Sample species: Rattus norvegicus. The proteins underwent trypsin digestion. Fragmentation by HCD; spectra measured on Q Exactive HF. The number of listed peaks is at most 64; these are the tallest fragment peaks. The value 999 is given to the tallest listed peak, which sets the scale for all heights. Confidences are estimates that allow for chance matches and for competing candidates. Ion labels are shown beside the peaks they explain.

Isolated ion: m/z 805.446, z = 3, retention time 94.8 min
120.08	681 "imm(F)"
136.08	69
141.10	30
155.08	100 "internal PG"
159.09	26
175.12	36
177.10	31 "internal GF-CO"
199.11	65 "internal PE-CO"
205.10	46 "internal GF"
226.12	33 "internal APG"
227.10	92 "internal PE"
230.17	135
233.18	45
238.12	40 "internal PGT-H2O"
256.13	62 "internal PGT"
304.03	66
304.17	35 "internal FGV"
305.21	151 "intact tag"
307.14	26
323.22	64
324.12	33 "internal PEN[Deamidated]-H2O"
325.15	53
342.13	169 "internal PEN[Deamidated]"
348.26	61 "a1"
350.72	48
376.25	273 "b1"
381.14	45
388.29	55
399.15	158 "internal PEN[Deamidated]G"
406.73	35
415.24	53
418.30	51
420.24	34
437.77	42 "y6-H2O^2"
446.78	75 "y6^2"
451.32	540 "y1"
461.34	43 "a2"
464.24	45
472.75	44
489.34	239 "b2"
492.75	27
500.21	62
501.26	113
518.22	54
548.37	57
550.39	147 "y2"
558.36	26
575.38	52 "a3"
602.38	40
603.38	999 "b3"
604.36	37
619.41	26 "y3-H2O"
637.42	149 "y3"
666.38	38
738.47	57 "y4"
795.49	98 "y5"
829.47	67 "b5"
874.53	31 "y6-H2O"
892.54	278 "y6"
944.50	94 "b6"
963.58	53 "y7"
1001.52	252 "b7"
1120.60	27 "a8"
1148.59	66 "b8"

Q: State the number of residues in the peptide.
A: A total of 18 residues.

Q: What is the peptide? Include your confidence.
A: [TMTpro]-AINPEN[Deamidated]GFFGVAPGTSVK[TMTpro] (99%)

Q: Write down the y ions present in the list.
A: y1, y2, y3, y4, y5, y6 and y7.

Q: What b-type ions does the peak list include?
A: b1, b2, b3, b5, b6, b7 and b8.